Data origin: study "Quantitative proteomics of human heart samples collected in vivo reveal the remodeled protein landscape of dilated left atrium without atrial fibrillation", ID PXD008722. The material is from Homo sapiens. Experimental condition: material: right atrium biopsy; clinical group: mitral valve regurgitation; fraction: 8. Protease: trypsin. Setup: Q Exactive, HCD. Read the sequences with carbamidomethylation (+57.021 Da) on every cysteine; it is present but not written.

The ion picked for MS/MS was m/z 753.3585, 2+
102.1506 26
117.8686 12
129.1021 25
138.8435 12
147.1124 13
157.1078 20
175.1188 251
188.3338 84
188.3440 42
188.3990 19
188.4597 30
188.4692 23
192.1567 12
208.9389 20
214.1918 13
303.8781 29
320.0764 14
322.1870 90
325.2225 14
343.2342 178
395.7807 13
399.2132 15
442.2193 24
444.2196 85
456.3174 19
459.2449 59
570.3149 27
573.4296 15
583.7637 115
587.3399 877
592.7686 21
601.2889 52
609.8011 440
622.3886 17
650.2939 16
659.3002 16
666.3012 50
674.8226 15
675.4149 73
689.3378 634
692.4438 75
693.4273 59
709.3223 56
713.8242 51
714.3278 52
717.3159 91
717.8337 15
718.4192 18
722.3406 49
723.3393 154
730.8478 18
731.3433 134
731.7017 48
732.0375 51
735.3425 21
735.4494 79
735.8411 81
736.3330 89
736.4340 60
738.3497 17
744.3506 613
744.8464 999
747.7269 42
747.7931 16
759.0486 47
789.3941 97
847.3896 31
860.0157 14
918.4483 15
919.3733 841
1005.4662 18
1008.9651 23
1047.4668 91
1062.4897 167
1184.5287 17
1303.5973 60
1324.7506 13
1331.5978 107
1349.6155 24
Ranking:
  ATDRGSESDKHFR: 99%
Modified residues: none | Monoisotopic mass: 1504.7019 Da | Mass error: +0.4 ppm | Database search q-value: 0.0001 | Protein: Dynamin-like GTPase OPA1, mitochondrial (OPA1, O60313) | Organism: Homo sapiens | Measured neutral mass: 1504.702 Da | Order taken from the database: T2-D3, S8-D9
Marked peaks: y1-H2O (157.11), y1 (175.12), y2 (322.19), y3-NH3 (442.22), b4 (444.22), y3 (459.24), y4-NH3 (570.31), b11-H2O(2+) (583.76), y4 (587.34), b11(2+) (592.77), y10-NH3(2+) (601.29), y10(2+) (609.80), b12(2+) (666.30), y12-NH3(2+) (709.32), b7 (717.32), y12(2+) (717.83), precursor-H2O(2+) (744.35), precursor-NH3(2+) (744.85), y6 (789.39), y7 (918.45), b9 (919.37), y8 (1005.47), b10 (1047.47), y9 (1062.49), b11 (1184.53), a12 (1303.60), b12 (1331.60)